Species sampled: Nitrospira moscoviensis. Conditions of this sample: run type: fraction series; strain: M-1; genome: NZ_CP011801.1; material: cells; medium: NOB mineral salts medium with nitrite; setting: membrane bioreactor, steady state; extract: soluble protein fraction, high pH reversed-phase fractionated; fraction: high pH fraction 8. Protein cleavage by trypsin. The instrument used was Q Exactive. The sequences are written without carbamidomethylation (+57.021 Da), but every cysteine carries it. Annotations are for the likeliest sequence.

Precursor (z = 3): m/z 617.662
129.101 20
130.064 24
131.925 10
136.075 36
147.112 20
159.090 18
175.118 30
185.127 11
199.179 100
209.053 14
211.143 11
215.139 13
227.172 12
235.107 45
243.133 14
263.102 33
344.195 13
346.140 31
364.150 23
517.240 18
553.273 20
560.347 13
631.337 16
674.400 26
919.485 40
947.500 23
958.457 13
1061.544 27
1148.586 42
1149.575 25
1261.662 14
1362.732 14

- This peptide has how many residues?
  The peptide has 16 residues.

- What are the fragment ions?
  y1 +K 147.11
y5 560.35
y6 +N 674.40
y8 +CL 947.50
y9 +N 1061.54
y10 +S 1148.59
y11 +L 1261.66
y11++ 631.34
y12 +T 1362.73
b2 +II 227.17
y1-H2O 129.10
a2 199.18
internal-DFT-H2O 346.14
internal-DFT 364.15

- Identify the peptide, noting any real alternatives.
  IIDFTLSNCLNSGLRK
How sure: 0.99

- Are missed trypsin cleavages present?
  The enzyme failed to cut after R15, giving a count of 1.

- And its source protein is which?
  Glucose-1-phosphate adenylyltransferase (glgC1, A0A0K2GD78), residues 37 to 52.